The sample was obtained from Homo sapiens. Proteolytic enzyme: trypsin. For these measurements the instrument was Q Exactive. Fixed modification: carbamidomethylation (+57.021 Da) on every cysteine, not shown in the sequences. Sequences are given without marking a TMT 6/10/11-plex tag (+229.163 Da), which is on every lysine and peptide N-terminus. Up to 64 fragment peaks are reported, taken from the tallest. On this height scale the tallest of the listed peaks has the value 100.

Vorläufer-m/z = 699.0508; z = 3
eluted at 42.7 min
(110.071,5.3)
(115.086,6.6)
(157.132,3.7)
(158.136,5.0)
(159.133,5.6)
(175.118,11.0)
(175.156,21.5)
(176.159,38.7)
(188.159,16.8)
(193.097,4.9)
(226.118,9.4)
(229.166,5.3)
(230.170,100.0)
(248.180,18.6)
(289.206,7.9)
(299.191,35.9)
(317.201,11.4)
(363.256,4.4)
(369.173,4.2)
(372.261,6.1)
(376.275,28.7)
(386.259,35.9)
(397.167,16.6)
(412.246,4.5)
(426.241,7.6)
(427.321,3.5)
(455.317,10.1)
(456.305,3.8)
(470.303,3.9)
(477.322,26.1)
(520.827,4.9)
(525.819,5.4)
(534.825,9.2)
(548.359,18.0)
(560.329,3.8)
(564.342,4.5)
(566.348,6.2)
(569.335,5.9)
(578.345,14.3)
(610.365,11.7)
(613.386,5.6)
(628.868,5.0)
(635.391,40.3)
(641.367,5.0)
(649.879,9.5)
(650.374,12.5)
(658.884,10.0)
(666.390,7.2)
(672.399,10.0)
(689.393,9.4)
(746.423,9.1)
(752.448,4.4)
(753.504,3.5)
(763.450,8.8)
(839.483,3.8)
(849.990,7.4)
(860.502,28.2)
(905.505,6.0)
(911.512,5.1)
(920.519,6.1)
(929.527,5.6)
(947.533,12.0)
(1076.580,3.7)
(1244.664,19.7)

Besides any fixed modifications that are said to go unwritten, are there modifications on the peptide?
Yes. Mods: phosphorylation on S1.

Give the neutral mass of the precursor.
M = (m/z − 1.00728) × 3 = 2094.131 Da.

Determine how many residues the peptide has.
Residues: 13.

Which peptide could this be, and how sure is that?
S[+79.9663]PKPAESPQSATK
How sure: almost certain
Alternatives: n/a

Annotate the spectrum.
cleaved tag: 230.170
y4: 635.391
y1: 376.275
y6: 860.502
y2: 477.322
y10: 1244.664
y3: 548.359
b1: 397.167
y7: 947.533
y5-NH3: 746.423
y5: 763.450
b3++: 426.241
y12++: 849.990
p-H3PO4+++: 666.390
b7-H3PO4++: 569.335
y7-H2O: 929.527
b6-H3PO4++: 525.819
internal PKPAE: 752.448
a1: 369.173
internal PKPAES: 839.483
y8: 1076.580
b3-H3PO4: 753.504

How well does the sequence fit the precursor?
The error is -1.2 ppm, given a calculated m/z of 699.0516.

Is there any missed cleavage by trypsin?
No, none.

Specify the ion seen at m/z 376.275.
m/z 376.275 = y1; the last residue (K), charge 1+.

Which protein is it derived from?
Zinc finger protein 318 (ZNF318, Q5VUA4), residues 1037 to 1049.